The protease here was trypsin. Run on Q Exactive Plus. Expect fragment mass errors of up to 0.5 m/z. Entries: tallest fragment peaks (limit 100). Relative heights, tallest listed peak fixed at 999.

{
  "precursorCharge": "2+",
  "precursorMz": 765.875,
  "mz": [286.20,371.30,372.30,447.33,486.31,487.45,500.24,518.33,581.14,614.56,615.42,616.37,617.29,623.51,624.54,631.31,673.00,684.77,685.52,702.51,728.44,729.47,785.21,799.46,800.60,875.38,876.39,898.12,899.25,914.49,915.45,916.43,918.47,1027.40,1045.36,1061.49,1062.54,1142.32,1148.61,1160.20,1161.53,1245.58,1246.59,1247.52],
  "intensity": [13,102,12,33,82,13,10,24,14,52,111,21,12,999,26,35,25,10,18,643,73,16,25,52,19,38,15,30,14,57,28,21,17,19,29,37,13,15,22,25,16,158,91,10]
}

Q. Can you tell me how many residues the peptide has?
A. It has 14 residues.

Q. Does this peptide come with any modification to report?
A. Modifications to report: none.

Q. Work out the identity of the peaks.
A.
y3 +PVR 371.30
y4 +D 486.31
y5 +E 615.42
y6 +I 728.44
y7 +A 799.46
y8 +D 914.49
y9 +F 1061.49
y10 +S 1148.61
y11 +P 1245.58
y11^2 623.51
y12^2 +V 673.00
b3 +EGV 286.20
b9 916.43
y3 isotope 372.30
y4 isotope 487.45
y5 isotope 616.37
y6 isotope 729.47
y7 isotope 800.60
y8 isotope 915.45
y9 isotope 1062.54
y11 isotope 1246.59

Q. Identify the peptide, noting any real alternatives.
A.
* EGVPSFDAIEDPVR | 0.99